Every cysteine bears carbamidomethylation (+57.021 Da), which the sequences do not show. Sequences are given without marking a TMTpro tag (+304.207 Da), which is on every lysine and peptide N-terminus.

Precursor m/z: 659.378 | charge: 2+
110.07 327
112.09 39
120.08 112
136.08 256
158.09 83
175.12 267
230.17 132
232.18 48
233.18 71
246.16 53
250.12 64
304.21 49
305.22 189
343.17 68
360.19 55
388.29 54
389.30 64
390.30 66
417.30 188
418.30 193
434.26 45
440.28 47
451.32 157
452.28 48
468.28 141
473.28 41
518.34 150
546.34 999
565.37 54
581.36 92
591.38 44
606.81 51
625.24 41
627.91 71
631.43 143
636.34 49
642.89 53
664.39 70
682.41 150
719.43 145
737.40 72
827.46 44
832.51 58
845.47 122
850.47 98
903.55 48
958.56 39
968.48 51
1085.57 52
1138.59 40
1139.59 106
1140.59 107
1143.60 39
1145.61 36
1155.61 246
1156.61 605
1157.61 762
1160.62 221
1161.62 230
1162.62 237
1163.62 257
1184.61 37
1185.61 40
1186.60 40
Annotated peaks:
175.12 y1+
136.08 immonium Y
305.22 intact tag
682.41 b3+
468.28 b1+
845.47 b4+
850.47 y7+
581.36 b2+
158.09 y1-NH3+
737.40 y6+
664.39 b3-H2O+
343.17 y3-NH3+
360.19 y3+
246.16 y2+
636.34 y5+
440.28 a1+
827.46 b4-H2O+
473.28 y4+
112.09 immonium R-NH3
958.56 b5+
Candidate peptides: {"YLTYLNAR": "confident, 99%"}
Theoretical neutral mass: 1316.7413 Da | Share of listed intensity explained: 23% | Bonds covered: 7 of 7 | Source protein: Choline transporter-like protein 2 (SLC44A2, Q8IWA5) | Protein's organism: Homo sapiens | Order taken from the database: none

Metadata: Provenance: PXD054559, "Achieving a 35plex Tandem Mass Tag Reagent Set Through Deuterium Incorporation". Sample: Homo sapiens. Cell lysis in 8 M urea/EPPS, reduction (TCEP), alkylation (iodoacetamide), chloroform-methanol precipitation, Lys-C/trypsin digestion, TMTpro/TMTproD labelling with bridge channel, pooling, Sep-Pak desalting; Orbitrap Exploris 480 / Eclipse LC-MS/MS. enzyme=trypsin. MS2 fragmentation method: HCD.